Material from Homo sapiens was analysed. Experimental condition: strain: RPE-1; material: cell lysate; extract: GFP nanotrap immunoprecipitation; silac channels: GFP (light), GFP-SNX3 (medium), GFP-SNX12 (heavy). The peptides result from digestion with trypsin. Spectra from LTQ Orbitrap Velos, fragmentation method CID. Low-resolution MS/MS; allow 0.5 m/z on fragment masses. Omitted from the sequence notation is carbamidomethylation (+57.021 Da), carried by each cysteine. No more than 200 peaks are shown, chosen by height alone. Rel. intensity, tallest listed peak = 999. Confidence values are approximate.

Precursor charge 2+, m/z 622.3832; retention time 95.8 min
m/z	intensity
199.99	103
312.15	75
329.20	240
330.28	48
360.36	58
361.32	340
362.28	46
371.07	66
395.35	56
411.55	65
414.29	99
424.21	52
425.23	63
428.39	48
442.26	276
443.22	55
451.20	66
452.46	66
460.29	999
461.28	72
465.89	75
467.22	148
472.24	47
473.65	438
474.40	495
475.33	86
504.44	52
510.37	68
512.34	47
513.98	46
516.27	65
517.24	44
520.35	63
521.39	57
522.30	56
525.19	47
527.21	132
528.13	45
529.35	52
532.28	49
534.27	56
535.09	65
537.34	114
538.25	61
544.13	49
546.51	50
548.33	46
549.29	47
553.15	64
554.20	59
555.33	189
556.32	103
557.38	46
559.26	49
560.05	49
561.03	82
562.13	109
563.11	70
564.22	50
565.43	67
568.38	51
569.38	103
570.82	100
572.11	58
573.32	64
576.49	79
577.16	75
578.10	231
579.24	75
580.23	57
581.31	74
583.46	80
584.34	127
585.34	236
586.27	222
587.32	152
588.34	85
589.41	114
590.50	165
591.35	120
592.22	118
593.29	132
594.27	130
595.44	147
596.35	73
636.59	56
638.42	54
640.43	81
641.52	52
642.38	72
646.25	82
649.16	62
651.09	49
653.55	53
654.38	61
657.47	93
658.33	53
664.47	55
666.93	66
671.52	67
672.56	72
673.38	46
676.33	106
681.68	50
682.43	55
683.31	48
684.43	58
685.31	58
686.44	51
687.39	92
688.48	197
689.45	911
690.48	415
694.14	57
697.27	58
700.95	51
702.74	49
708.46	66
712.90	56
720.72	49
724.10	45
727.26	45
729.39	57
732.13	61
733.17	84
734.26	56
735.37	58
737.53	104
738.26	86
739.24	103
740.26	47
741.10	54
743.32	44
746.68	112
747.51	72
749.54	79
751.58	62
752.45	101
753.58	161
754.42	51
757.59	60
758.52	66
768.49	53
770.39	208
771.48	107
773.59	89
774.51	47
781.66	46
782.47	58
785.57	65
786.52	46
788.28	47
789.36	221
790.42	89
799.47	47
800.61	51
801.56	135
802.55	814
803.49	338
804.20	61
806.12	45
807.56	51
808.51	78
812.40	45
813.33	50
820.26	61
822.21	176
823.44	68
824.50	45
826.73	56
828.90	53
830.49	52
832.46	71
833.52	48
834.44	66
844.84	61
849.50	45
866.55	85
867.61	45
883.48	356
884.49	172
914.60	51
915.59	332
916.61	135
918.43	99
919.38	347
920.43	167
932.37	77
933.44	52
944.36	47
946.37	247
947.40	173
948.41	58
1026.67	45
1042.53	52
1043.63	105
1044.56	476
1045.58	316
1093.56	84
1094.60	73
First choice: AQEILSQLPIK[Label:2H(4)] (near certain, 99%)
Mods: a SILAC label on K11
Theoretical neutral mass: 1242.7485 Da
Mass error: +2.7 ppm
Bond coverage: 8 of 10
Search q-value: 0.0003
Species: Homo sapiens
Stretches of unproven order: A1-Q2, P9-I10
Annotation: y6 = 689.45 | y7 = 802.55 | y4 = 474.40 | y9 = 1044.56 | y6 13C = 690.48 | b8 = 883.48 | y3 = 361.32 | y7 13C = 803.49 | y8 = 915.59 | y9 13C = 1045.58 | b4 = 442.26 | b3 = 329.20 | b7 = 770.39 | b5 = 555.33 | b8 13C = 884.49 | y8 13C = 916.61 | b5-H2O = 537.34 | b7 13C = 771.48 | b2 = 199.99 | b7-H2O = 752.45 | a4 = 414.29 | y4 13C = 475.33 | b10 = 1093.56 | b3-NH3 = 312.15 | b10 13C = 1094.60 | b6 = 642.38 | b4-NH3 = 425.23 | b4 13C = 443.22 | b4-H2O = 424.21 | y3 13C = 362.28 | y9-H2O = 1026.67